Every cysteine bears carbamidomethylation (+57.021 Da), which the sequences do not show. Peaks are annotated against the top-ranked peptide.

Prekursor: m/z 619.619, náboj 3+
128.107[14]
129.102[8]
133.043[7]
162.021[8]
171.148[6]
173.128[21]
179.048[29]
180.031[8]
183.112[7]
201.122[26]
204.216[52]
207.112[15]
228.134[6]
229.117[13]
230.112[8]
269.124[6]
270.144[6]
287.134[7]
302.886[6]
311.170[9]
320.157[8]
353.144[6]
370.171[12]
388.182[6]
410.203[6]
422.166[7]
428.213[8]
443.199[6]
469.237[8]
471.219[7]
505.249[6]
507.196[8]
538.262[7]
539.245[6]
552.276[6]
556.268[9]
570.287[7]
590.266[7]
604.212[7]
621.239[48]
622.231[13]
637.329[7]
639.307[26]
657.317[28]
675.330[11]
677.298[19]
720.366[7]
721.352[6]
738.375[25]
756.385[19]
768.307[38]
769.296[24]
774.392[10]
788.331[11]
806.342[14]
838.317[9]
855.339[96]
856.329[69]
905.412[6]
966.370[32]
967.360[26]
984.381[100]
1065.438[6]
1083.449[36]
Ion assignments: 179.048 = y1 +C; 507.196 = y4 +RGD; 621.239 = y5 +N; 768.307 = y6 +F; 855.339 = y7 +S; 984.381 = y8 +Q[Deamidated]; 1083.449 = y9 +V; 201.122 = b2 +VT; 675.330 = b7; 774.392 = b8 +V; 604.212 = y5-NH3; 838.317 = y7-NH3; 966.370 = y8-H2O; 967.360 = y8-NH3; 1065.438 = y9-H2O; 183.112 = b2-H2O; 311.170 = b3-H2O; 469.237 = b5-H2O; 570.287 = b6-H2O; 657.317 = b7-H2O; 756.385 = b8-H2O; 173.128 = a2; 229.117 = int VQ[Deamidated]; 230.112 = int TQ; 269.124 = int TQG-H2O; 287.134 = int TQG; 388.182 = int TQGT; 443.199 = int NRGD; 505.249 = int SFNR; 133.043 = immonium C(cam)
Leading candidate: VTQGTTSVVQ[Deamidated]SFNRGDC
Confidence in the match: 90%
PTMs: deamidation on Q10 | Chemical formula: C75H121N23O30S | Monoisotopic mass: 1855.8370 Da | Share of listed intensity explained: 59% | Bonds covered: 9 of 16 | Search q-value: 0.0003 | Order not fixed by the main ion series: V1-T2, Q3-S7, R14-D16

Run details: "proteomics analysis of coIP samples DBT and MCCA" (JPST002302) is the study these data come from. This sample is of Mus musculus origin. Proteins were cut into peptides with trypsin. Data were collected with HCD fragmentation on Q Exactive.